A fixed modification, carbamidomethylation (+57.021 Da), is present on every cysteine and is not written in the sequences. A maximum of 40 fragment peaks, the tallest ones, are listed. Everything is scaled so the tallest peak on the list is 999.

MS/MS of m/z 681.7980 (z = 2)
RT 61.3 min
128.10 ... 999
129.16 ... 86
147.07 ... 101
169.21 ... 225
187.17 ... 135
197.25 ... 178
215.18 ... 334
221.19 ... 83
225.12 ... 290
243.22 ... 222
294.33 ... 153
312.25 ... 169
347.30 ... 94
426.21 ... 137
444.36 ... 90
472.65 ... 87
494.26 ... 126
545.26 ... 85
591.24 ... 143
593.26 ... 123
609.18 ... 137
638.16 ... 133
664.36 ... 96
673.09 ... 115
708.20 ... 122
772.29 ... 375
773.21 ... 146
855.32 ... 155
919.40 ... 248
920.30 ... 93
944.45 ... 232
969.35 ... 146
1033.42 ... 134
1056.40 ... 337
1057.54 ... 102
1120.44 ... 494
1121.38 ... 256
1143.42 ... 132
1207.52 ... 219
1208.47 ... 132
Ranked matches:
1. (ac)-LSSNFYDM(ox)EAK (confidence 85%)
PTMs: acetylation on the N-terminus and oxidation on M8 | Molecular formula: C59H87N13O22S | Precursor error: +0.4 ppm | Intensity explained: 65% | Backbone bonds with an ion: 9 of 10 | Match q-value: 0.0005 | Source protein: Apolipoprotein Bb, tandem duplicate 1 isoform X1 (apobb.1, A0A8M2B7H0) | Organism: Danio rerio
Annotation: 128.10 is a1 | 147.07 is y1 | 215.18 is a2 | 225.12 is b2-H2O | 243.22 is b2 | 312.25 is b3-H2O | 347.30 is y3 | 426.21 is b4-H2O | 494.26 is y4 | 591.24 is b5 | 609.18 is y5 | 673.09 is p-H2O++ | 772.29 is y6 | 773.21 is y6 13C | 919.40 is y7 | 920.30 is y7 13C | 1033.42 is y8 | 1120.44 is y9 | 1121.38 is y9 13C | 1207.52 is y10 | 1208.47 is y10 13C

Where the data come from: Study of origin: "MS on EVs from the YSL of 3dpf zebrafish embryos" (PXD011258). The sample comes from Danio rerio. Sample details: material: extracellular vesicles. The digest was prepared with trypsin. The fragmentation method was HCD, and the measurements were made on LTQ Orbitrap. Fragment m/z values are accurate only to about 0.5.